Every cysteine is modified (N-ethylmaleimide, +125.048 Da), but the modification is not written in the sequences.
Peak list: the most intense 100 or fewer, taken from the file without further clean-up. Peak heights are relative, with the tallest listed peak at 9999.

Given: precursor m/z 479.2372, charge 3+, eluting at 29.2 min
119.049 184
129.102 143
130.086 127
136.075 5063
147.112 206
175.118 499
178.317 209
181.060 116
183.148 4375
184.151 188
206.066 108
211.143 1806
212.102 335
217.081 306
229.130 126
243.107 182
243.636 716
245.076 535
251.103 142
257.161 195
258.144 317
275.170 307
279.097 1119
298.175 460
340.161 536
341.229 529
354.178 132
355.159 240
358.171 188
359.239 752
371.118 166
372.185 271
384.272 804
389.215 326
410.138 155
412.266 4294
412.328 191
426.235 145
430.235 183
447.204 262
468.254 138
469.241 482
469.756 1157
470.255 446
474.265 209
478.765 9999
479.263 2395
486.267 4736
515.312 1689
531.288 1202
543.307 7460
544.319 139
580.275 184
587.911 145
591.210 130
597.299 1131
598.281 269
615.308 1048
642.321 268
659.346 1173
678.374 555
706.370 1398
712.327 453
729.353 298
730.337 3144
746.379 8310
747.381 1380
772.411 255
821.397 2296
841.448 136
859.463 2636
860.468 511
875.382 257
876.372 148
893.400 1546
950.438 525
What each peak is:
147.112,y1 +K
275.170,y2 +Q
389.215,y3 +N
486.267,y4 +P
243.636,y4^2
615.308,y5 +E
730.337,y6 +D
893.400,y7 +Y
447.204,y7^2
341.229,b3 +RLA
412.266,b4 +A
543.307,b5 +M
706.370,b6 +Y
821.397,b7 +D
950.438,b8 +E
129.102,y1-H2O
130.086,y1-NH3
257.161,y2-H2O
258.144,y2-NH3
372.185,y3-NH3
468.254,y4-H2O
469.241,y4-NH3
597.299,y5-H2O
598.281,y5-NH3
712.327,y6-H2O
875.382,y7-H2O
876.372,y7-NH3
384.272,a4
515.312,a5
678.374,a6
212.102,int(PN)
217.081,int(DE-CO)
243.107,int(NQ)
245.076,int(DE)
251.103,int(YD-CO)
279.097,int(YD)
340.161,int(PNQ)
410.138,int(MYD)
136.075,Y immonium
Putative peptide: RLAAMYDEPNQK (confidence 0.99)
Elemental formula: C61H98N18O20S | Cleavages seen: 9 of 11 | Precursor neutral mass: 1434.690 Da | Stretches of unproven order: R1-A3

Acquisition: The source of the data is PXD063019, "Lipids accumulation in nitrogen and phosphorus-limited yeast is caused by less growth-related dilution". The study covers Yarrowia lipolytica and Rhodotorula toruloides. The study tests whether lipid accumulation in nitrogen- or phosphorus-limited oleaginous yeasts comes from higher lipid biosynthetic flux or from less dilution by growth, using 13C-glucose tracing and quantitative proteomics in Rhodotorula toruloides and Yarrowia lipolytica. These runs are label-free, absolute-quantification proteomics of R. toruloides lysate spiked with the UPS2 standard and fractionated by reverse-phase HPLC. Recorded for this sample: strain: IFO0880; material: cells; method: label-free data-dependent acquisition, Orbitrap Fusion Lumos. Proteolysis: trypsin. Fragmented by HCD.